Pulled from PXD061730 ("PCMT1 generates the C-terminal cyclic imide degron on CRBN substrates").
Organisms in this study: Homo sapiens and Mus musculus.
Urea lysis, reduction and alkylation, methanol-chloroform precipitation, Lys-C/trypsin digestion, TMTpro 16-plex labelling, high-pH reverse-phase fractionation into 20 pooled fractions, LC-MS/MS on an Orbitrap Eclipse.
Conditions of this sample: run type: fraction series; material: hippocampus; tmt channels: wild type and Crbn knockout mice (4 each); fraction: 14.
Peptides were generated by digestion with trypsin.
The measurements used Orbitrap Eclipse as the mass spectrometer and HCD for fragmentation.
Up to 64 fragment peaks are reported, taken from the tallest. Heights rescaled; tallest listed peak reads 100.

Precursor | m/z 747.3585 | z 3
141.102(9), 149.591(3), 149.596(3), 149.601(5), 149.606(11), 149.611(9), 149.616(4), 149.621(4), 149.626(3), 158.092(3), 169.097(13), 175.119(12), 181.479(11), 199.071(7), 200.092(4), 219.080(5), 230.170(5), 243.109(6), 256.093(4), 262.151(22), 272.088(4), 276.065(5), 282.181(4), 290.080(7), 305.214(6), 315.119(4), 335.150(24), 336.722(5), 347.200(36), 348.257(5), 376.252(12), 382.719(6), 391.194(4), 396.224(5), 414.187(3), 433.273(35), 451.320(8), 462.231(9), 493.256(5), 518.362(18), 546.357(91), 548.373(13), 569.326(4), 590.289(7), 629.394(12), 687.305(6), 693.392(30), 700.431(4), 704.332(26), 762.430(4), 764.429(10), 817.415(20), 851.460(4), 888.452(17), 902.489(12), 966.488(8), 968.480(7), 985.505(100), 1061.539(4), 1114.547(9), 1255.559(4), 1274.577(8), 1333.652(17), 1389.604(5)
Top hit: [+304.2071]-AGIM[+15.9949]ASDC[+57.0215]EPALNQAESR
ID confidence: 0.99
Chemical formula: C84[13C]7H151N25[15N]2O34S2 | Share of listed intensity explained: 73% | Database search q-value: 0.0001 | Protein match: Neurochondrin (Ncdn, Q9Z0E0) | Protein's organism: Mus musculus | Precursor neutral mass: 2239.054 Da
Identified fragments: 141.10 -> int. PA-CO, 158.09 -> y1-NH3, 169.10 -> int. PA, 175.12 -> y1, 219.08 -> int. M[+15.9949]A, 243.11 -> int. NQ, 262.15 -> y2, 276.07 -> int. DC[+57.0215], 282.18 -> int. PAL, 290.08 -> int. C[+57.0215]E, 305.21 -> whole tag, 348.26 -> a1, 376.25 -> b1, 391.19 -> y3, 396.22 -> int. PALN, 433.27 -> b2, 462.23 -> y4, 493.26 -> y9^2+, 518.36 -> a3, 546.36 -> b3, 590.29 -> y5, 629.39 -> b4-CH4SO, 687.31 -> y6-NH3, 693.39 -> b4, 700.43 -> b5-CH4SO, 704.33 -> y6, 764.43 -> b5, 817.42 -> y7, 851.46 -> b6, 888.45 -> y8, 902.49 -> b7-CH4SO, 966.49 -> b7, 968.48 -> y9-NH3, 985.51 -> y9, 1114.55 -> y10, 1255.56 -> b9, 1274.58 -> y11, 1389.60 -> y12